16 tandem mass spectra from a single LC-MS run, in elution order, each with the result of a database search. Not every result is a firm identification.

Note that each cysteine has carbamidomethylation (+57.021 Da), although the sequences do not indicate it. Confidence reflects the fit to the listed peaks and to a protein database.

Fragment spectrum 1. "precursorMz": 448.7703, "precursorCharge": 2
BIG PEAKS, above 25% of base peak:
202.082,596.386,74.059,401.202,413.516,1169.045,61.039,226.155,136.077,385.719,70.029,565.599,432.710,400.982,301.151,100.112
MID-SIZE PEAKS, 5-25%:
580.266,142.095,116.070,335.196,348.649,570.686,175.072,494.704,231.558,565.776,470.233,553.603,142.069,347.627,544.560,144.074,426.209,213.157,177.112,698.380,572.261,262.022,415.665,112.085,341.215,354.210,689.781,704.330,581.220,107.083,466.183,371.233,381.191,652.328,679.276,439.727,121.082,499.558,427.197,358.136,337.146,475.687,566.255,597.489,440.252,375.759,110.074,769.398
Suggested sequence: no peptide assigned

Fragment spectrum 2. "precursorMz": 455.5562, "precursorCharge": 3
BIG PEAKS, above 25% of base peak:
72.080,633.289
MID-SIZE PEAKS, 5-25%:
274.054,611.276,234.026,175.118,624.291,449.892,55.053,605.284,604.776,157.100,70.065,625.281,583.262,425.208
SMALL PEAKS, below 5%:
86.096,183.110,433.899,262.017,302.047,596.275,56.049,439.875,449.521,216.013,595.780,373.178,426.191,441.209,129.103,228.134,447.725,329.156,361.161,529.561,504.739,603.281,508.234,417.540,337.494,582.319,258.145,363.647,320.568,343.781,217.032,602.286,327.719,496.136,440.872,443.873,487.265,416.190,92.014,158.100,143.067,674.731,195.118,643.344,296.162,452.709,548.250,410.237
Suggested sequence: VGAEDLVVGPNTR + a calcium ion in place of two protons (+37.947 Da) (site open)
Reliability: 85%
Alternatives: none
Ions assigned: immonium P (70.065), immonium V (72.080), immonium L/I (86.096), a2 (129.103), b2 (157.100), y1 (175.118), b3 (228.134), y3-NH3 (373.178), y4 (487.265), y9++ (504.739), y11-H2O++ (595.780), y11-NH3++ (596.275), y11++ (604.776), y11++ isotope (605.284), y12-H2O++ (624.291), y12++ (633.289), y6 (643.344)

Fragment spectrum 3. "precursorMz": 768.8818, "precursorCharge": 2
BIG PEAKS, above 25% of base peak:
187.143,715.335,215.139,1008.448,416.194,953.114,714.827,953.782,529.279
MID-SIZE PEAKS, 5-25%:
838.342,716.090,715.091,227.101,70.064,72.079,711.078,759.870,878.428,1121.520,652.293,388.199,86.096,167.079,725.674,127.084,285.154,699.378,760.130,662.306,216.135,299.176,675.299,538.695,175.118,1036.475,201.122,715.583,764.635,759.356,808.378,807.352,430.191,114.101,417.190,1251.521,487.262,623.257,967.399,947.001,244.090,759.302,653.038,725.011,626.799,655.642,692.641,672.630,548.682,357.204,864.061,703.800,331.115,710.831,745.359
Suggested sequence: TLGDINMETETGVR selected as M+1
Reliability: 35%
Alternatives: none
Ions assigned: immonium V (72.079), immonium L/I (86.096), y1 (175.118), a2 (187.143), b2 (215.139), y12-H2O++ (652.293), b7 (745.359), parent-H2O++ (759.356), parent-NH3++ (759.870), y9 (1036.475)

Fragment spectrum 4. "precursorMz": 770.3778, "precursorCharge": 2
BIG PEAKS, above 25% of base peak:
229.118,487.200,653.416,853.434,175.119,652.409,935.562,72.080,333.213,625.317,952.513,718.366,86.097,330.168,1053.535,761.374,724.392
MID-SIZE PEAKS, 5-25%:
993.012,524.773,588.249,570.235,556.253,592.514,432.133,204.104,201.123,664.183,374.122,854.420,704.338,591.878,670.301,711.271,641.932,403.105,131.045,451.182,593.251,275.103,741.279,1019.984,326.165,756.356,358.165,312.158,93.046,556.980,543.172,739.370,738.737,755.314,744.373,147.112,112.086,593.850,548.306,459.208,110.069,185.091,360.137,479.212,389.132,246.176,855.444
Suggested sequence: IDEETVEVYT[+27.9949]SVK
Reliability: 80%
Alternatives: IDEETVEVYTS[+27.9949]VK (10%)
The fragments leave the site open.
Ions assigned (top candidate): immonium V (72.080), immonium L/I (86.097), y1 (147.112), a2 (201.123), b2 (229.118), a3 (330.168), y3 (333.213), b3 (358.165), int(EET) (360.137), a4 (459.208), int(VYT[+27.9949]S) (479.212), b4 (487.200), b5-H2O (570.235), b5 (588.249), y5 (625.317), y6 (724.392), parent-H2O++ (761.374), y7 (853.434), y8 (952.513), y9 (1053.535)

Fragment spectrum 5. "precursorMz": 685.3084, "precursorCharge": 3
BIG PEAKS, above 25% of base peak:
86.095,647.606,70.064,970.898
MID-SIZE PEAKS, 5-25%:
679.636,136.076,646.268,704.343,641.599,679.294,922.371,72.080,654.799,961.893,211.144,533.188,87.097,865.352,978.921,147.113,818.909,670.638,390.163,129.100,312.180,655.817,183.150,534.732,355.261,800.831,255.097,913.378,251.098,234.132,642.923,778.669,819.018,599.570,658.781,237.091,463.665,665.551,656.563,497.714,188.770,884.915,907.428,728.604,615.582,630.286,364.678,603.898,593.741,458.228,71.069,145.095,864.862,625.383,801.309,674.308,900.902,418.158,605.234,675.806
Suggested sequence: unidentified

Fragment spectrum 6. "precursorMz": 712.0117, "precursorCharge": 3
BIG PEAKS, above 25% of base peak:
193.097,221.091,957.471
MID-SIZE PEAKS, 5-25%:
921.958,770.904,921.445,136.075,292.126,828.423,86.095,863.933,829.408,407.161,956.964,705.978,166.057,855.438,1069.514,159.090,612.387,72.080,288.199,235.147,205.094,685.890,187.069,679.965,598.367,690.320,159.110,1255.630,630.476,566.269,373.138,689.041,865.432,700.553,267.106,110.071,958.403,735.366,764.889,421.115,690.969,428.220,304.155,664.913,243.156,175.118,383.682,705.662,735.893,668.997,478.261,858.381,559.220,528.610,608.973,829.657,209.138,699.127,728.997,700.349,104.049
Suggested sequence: GYADADATLSVVDSHVDELR selected as M+1
Reliability: 99%
Alternatives: none
Ions assigned: immonium V (72.080), immonium L/I (86.095), immonium H (110.071), immonium Y (136.075), y1 (175.118), int(AD) (187.069), a2 (193.097), b2 (221.091), y2 (288.199), b3 (292.126), b4 (407.161), y7++ (428.220), parent-H2O+++ (705.662), y14++ (770.904), y15++ (828.423), y7 (855.438), y16++ (863.933), y17++ (921.445), y18++ (956.964), y18++ isotope (957.471), y9 (1069.514), y11 (1255.630)

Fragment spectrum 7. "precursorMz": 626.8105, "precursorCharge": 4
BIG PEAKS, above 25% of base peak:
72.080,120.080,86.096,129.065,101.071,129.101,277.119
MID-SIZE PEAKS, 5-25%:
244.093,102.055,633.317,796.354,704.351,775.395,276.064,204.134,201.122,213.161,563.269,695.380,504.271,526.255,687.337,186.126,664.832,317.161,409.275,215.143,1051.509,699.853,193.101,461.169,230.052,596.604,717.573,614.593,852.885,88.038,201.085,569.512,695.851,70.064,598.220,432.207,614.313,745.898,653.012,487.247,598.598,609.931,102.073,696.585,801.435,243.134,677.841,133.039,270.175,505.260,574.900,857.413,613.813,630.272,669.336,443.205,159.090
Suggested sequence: GADIVYHAAGATGLGVFEAAEEK[+43.0058]GK
Reliability: 40%
Alternatives: none
Ions assigned: immonium V (72.080), immonium L/I (86.096), immonium D (88.038), a2 (101.071), immonium E (102.055), a2 isotope (102.073), immonium F (120.080), b2 (129.065), y1-H2O (129.101), int(EA) (201.085), y2 (204.134), int(IV) (213.161), b3 (244.093), int(FE) (277.119), y5++ (317.161), int(YHAA) (443.205), y4-NH3 (487.247), y4 (504.271), y9++ (526.255), y5 (633.317), b15++ (677.841), y6-NH3 (687.337), y6 (704.351), y7 (775.395), y9 (1051.509)

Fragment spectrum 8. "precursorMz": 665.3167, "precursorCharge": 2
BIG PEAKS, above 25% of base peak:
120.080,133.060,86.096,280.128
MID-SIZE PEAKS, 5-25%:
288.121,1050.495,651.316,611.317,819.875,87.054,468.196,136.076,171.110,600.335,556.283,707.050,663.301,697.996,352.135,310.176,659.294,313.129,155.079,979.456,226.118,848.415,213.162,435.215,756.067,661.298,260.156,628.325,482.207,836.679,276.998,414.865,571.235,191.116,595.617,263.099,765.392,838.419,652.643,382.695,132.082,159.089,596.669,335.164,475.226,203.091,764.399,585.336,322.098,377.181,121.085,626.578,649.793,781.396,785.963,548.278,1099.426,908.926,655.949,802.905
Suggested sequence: TEGINIGYMAFN
Reliability: 99%
Alternatives: none
Ions assigned: immonium L/I (86.096), immonium N (87.054), immonium F (120.080), immonium F isotope (121.085), y1 (133.060), immonium Y (136.076), y2-NH3 (263.099), y2 (280.128), b3 (288.121), int(GYM) (352.135), y4 (482.207), a6 (600.335), b6 (628.325), b8 (848.415), b9 (979.456), b10 (1050.495)

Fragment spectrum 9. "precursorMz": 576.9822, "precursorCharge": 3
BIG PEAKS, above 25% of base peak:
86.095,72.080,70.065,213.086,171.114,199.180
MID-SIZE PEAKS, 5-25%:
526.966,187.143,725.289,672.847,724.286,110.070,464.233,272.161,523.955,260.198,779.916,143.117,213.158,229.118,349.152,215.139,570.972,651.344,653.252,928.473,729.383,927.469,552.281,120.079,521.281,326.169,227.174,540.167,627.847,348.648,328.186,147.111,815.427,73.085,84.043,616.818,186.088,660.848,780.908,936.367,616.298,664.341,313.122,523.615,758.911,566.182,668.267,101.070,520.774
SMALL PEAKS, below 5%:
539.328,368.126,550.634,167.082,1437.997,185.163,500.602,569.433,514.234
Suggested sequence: VATLIEEK[+43.0058]LHEFTR
Reliability: 35%
Alternatives: none
Ions assigned: immonium V (72.080), immonium V isotope (73.085), immonium E-H2O (84.043), immonium L/I (86.095), immonium H (110.070), immonium F (120.079), a2 (143.117), b2 (171.114), b3 (272.161), y4 (552.281), parent-H2O+++ (570.972), y9++ (616.298), y10-NH3++ (664.341), y10++ (672.847), y11++ (729.383), y12++ (779.916), y13++ (815.427)

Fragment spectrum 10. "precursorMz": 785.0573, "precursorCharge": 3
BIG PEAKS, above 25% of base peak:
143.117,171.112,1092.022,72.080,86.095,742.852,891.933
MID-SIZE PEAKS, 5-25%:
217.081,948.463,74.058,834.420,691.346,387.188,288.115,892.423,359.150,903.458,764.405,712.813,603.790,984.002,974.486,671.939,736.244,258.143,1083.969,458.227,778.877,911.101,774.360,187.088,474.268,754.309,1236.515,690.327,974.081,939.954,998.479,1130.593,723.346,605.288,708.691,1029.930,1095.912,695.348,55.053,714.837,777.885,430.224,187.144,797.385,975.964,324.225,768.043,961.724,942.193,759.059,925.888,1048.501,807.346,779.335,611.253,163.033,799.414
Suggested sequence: AVSEAIDIATETGVANVTDAVER, carrying a sodium ion in place of a proton (+21.982 Da) at an undetermined site
Reliability: 90%
Alternatives: none
Ions assigned: immonium V (72.080), immonium L/I (86.095), a2 (143.117), b2 (171.112), int(SE) (217.081), b3 (258.143), b4 (387.188), b5 (458.227), y4 (474.268), y15++ (777.885), b8 (799.414), y16++ (834.420), y17++ (891.933), y8 (903.458), y18-NH3++ (939.954), y18++ (948.463), y9 (974.486), y19++ (984.002), y20++ (1048.501), y21++ (1092.022), y11 (1130.593)

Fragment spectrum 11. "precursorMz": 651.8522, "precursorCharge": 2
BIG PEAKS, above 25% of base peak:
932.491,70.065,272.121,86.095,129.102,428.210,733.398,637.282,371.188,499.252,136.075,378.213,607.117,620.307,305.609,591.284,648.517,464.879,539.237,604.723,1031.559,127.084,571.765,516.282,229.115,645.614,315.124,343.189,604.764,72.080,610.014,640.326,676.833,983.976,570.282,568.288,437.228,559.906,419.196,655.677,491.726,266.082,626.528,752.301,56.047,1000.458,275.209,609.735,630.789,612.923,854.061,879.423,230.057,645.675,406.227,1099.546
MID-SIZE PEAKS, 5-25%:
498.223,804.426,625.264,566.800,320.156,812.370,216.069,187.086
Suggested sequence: [+43.0058]-DIVGAAINPFSR
Reliability: 90%
Alternatives: none
Ions assigned: immonium P (70.065), immonium V (72.080), immonium L/I (86.095), b2 (272.121), a3 (343.189), b3 (371.188), b4 (428.210), b5 (499.252), y10++ (516.282), b6 (570.282), y5 (620.307), y6 (733.398), y7 (804.426), y9 (932.491), y10 (1031.559)

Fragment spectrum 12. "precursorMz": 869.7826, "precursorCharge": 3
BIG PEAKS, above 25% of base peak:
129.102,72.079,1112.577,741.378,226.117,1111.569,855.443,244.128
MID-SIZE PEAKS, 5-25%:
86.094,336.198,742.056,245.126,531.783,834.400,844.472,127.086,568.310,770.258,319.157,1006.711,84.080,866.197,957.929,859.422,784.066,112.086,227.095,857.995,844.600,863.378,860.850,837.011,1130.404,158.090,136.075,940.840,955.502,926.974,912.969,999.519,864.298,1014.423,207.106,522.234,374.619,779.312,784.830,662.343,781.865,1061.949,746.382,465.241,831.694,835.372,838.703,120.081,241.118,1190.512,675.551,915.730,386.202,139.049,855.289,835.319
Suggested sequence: [+43.0058]-VDKPQSGTLFGIPYNFERPSVGR
Reliability: 20%
Alternatives: VDK[+43.0058]PQSGTLFGIPYNFERPSVGR (15%)
The fragments leave the site open.
Ions assigned (top candidate): immonium V (72.079), immonium K-NH3 (84.080), immonium L/I (86.094), immonium R-NH3 (112.086), immonium F (120.081), immonium Y (136.075), y1-NH3 (158.090), int(SVG-H2O) (226.117), int(SVG) (244.128), y6++ (336.198), b3 (386.202), b4-H2O (465.241), int(PYNF) (522.234), y20+++ (741.378), y13++ (746.382), y16++ (926.974), y17++ (955.502), y20++ (1111.569)

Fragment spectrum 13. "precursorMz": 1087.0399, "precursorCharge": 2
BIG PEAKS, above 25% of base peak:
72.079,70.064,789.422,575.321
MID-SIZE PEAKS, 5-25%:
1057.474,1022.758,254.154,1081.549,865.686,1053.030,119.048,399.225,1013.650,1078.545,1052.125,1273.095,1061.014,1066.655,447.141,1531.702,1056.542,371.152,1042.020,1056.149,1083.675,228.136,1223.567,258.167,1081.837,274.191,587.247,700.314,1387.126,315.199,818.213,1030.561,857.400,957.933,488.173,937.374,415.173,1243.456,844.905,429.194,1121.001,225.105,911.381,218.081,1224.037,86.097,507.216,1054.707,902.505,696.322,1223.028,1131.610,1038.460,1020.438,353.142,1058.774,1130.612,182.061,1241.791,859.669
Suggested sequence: VWDDALEDVDLLDVGAK[+43.0058]TR
Reliability: 40%
Alternatives: none
Ions assigned: immonium V (72.079), immonium L/I (86.097), int(VGA) (228.136), y5 (575.321), b5 (587.247), y7 (789.422), y8 (902.505), parent-NH3++ (1078.545), y10 (1130.612), y10 isotope (1131.610)

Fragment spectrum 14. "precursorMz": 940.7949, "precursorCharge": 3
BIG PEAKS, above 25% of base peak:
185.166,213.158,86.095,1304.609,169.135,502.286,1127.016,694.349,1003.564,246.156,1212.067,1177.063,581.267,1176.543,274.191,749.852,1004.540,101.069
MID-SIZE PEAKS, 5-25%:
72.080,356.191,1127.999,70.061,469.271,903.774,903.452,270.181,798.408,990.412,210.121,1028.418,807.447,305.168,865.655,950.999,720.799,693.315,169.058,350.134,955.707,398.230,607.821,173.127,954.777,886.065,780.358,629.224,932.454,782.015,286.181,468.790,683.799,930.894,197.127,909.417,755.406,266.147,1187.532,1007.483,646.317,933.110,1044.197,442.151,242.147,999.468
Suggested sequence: IVGQAVADYLADEGYTEPVLIGYDAR, carrying a sodium ion in place of a proton (+21.982 Da) at an undetermined site
Reliability: 40%
Alternatives: none
Ions assigned: immonium V (72.080), immonium L/I (86.095), immonium Q (101.069), int(PV-CO) (169.135), a2 (185.166), int(PV) (197.127), b2 (213.158), y2 (246.156), b3 (270.181), int(EGY) (350.134), int(VGQA) (356.191), b5 (469.271), y9++ (502.286), y5 (581.267), y6 (694.349), y7 (807.447), y17-H2O++ (932.454), y9 (1003.564), y20++ (1127.016), y21++ (1176.543), y22++ (1212.067), y24++ (1304.609)

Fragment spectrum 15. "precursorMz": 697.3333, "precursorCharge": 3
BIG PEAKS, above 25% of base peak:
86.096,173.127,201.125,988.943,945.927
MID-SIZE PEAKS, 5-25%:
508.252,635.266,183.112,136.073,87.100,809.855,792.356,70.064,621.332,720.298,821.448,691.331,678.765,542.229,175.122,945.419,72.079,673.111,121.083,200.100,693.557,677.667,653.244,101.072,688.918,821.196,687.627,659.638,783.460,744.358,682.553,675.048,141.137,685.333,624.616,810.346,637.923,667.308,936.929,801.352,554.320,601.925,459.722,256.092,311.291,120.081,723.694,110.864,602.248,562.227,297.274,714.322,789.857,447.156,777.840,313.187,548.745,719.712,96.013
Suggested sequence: LSSALSDLEEADSLIGFER with a calcium ion in place of two protons (+37.947 Da); the site is not settled
Reliability: 40%
Alternatives: none
Ions assigned: immonium L/I (86.096), immonium L/I isotope (87.100), immonium F (120.081), a2 (173.127), y1 (175.122), b2-H2O (183.112), b2 (201.125), y4 (508.252), y5 (621.332), parent-H2O+++ (691.331), y14++ (809.855), y7 (821.448), y17-NH3++ (936.929), y17++ (945.419), y18++ (988.943)

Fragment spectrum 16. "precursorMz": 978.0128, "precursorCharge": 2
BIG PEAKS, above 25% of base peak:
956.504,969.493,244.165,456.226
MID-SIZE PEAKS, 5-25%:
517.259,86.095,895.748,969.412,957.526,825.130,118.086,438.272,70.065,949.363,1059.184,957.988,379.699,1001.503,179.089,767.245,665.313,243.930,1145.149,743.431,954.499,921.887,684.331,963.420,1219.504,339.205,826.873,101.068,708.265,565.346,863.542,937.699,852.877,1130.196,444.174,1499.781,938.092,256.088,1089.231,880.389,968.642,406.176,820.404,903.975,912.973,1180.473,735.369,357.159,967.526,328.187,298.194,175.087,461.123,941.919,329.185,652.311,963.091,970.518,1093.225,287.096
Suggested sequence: MPQVLDK[+43.0058]VEEILGSEPK
Reliability: 40%
Alternatives: none
Ions assigned: immonium P (70.065), immonium L/I (86.095), y2 (244.165), int(VLD) (328.187), b3 (357.159), int(PQVL) (438.272), b4 (456.226), y5 (517.259), b6 (684.331), y7 (743.431), y16-NH3++ (903.975), b8 (954.499), parent-NH3++ (969.493), y9 (1001.503), y13 (1499.781)

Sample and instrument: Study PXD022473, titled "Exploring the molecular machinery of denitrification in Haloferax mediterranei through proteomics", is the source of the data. Taxonomy: Haloferax mediterranei ATCC 33500. Sample details: strain: R-4 (ATCC 33500); material: membrane fraction (detergent micelles); genotype: wild type; treatment: anaerobic with 50 mM nitrate (denitrifying); time: 6 days anaerobic incubation; medium: 20% salt water with 0.5% yeast extract; extract: Triton X-100 solubilised membrane proteins; method: reversed-phase peptide LC, positive ESI QTOF, Auto MS/MS. The protease here was trypsin. Fragmentation = CID.